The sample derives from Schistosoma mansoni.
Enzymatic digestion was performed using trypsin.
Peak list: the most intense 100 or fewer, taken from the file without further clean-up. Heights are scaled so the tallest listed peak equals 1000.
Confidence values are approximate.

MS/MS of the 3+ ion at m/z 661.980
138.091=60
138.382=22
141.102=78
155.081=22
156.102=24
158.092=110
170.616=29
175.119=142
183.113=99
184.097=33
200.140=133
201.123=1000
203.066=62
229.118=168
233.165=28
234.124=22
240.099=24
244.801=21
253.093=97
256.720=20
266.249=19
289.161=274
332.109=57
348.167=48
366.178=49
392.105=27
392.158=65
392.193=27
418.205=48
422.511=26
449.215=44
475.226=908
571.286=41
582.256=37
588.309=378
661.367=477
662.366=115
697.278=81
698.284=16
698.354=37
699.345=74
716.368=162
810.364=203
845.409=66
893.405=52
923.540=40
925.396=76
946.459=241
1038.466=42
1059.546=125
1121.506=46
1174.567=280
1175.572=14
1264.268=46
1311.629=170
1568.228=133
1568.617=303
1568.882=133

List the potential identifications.
  N[Deamidated]LSDEIHDLTEQLGEGGR: confident

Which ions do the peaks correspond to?
175.119 (y1), 289.161 (y3), 418.205 (y4), 475.226 (y5), 588.309 (y6), 716.368 (y7), 845.409 (y8), 946.459 (y9), 1059.546 (y10), 1174.567 (y11), 1311.629 (y12), 229.118 (b2), 810.364 (b7), 925.396 (b8), 1038.466 (b9), 158.092 (y1-17), 571.286 (y6-17), 698.354 (y7-18), 699.345 (y7-17), 1121.506 (b10-18), 201.123 (a2), 203.066 (int. SD), 253.093 (int. HD), 332.109 (int. SDE), 366.178 (int. IHD), 1175.572 (y11 M+1)